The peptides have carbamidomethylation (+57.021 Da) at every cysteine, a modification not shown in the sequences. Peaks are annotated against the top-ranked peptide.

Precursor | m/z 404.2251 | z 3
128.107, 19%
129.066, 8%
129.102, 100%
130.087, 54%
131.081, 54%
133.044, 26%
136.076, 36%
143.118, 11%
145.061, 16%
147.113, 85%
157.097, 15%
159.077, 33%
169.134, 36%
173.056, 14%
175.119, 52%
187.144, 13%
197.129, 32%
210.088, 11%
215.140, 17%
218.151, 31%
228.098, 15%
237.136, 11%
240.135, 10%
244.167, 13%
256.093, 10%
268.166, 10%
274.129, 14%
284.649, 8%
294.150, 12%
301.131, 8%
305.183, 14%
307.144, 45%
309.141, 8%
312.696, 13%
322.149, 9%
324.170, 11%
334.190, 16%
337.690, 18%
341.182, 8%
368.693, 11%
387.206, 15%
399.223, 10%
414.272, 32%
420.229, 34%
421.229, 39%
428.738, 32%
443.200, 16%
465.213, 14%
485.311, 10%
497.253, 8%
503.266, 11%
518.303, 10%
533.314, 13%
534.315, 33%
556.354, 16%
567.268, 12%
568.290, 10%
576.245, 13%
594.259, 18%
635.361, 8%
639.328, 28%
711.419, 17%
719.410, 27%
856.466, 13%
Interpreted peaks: 147.113: y1 +K, 218.151: y2 +A, 414.272: y4 +PV, 485.311: y5 +A, 719.410: y7 +YA, 856.466: y8 +H, 428.738: y8++, 159.077: b2 +AS, 129.102: y1-H2O, 130.087: y1-NH3, 420.229: y8-NH3++, 131.081: a2, 240.135: int AAP, 268.166: int APV, 334.190: int PVH, 497.253: int PVHY, 568.290: int PVHYA, 639.328: int PVHYAA, 136.076: immonium Y
Match: ASPVHYAAPVAK
Confidence: firm
Mods: none | Elemental formula: C56H87N15O15 | Theoretical neutral mass: 1209.6506 Da | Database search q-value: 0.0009 | Measured neutral mass: 1209.653 Da | Peptide ends: one end was not made by the enzyme

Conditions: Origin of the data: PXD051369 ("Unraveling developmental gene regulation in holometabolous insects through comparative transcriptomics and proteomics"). This one is from Bombyx mori. Conditions of this sample: material: whole animal; time: pupa, day 3 post-pupation; stage: pupa. Protein cleavage by trypsin. Mass spectrometer: Orbitrap Exploris 480. Fragmentation method: HCD.